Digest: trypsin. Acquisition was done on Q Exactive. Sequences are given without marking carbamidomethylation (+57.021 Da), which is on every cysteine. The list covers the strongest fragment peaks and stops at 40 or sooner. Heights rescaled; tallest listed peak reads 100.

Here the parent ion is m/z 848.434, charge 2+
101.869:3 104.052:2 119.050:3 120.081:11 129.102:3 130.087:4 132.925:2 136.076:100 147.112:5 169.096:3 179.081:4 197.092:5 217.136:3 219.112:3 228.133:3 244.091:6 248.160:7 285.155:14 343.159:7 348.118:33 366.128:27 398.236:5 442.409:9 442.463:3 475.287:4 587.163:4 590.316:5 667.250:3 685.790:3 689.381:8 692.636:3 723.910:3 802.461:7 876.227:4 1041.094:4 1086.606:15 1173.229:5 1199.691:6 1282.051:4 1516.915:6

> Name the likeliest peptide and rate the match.
DSYMIGNLIVDQVTK
Confidence: near certain

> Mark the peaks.
- 104.052: immonium M
- 129.102: y1-18
- 130.087: y1-17
- 136.076: immonium Y
- 147.112: y1
- 228.133: int NL
- 244.091: int DQ
- 248.160: y2
- 285.155: int IGN
- 343.159: int VDQ
- 348.118: b3-18
- 366.128: b3
- 398.236: int IGNL
- 475.287: y4
- 590.316: y5
- 689.381: y6
- 802.461: y7
- 1086.606: y10
- 1199.691: y11

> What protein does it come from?
ABC transmembrane type-1 domain-containing protein (HMPREF9195_01010, A0AA87NMZ1, Treponema medium), residues 233 to 247.

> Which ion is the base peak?
m/z 136.076: immonium Y, the immonium ion of tyrosine.

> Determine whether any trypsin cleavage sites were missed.
Zero missed sites.